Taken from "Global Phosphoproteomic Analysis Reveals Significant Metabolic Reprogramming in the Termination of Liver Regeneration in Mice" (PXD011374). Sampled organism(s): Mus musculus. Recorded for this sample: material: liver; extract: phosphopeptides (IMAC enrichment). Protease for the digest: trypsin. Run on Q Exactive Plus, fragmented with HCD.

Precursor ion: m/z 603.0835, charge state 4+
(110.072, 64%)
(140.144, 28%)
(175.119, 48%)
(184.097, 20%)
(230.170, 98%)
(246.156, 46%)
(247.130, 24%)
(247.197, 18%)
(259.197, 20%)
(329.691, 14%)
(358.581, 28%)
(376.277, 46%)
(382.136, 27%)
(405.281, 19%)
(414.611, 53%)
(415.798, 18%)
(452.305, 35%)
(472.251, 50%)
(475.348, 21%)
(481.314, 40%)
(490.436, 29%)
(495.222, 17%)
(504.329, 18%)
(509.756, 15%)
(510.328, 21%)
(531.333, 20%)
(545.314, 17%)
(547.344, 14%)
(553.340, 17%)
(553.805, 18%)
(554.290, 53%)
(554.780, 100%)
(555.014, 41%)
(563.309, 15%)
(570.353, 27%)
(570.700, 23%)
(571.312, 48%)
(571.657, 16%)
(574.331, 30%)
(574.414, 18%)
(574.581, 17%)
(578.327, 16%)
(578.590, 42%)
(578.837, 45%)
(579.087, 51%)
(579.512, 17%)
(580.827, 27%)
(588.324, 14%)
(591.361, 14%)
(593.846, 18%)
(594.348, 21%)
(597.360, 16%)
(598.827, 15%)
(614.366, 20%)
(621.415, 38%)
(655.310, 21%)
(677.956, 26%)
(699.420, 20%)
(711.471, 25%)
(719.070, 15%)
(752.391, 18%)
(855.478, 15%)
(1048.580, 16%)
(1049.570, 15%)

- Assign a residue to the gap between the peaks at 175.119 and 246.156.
  The separation is 71.037, consistent with alanine (A) at residue mass 71.037.

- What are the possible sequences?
  [+229.1629]-K[+229.1629]K[+229.1629]EPAISSQNS[+79.9663]PEAR
P(correct): 95%

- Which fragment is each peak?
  {"y1": 175.119, "y2": 246.156, "y4": 472.251, "b3 3+": 358.581, "b5 2+": 621.415, "b5 3+": 414.611, "b6 2+": 677.956, "b6 3+": 452.305, "b7 3+": 481.314, "b8 3+": 510.328, "y6-H3PO4": 655.310, "prec-H3PO4 4+": 578.590, "prec-NH3 4+": 598.827, "cleaved tag": 230.170, "prec-H3PO4 4+ 13C": 578.837, "prec-H3PO4 4+ 13C2": 579.087}

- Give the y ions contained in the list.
  y1, y2 and y4.

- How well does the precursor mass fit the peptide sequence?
  m/z calculated: 603.0831. Resulting error: +0.7 ppm.

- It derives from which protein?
  Transcription elongation factor A protein 1 (Tcea1, P10711), residues 90 to 104.

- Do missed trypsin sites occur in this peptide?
  Yes, 2; the enzyme did not cut after K1 and K2.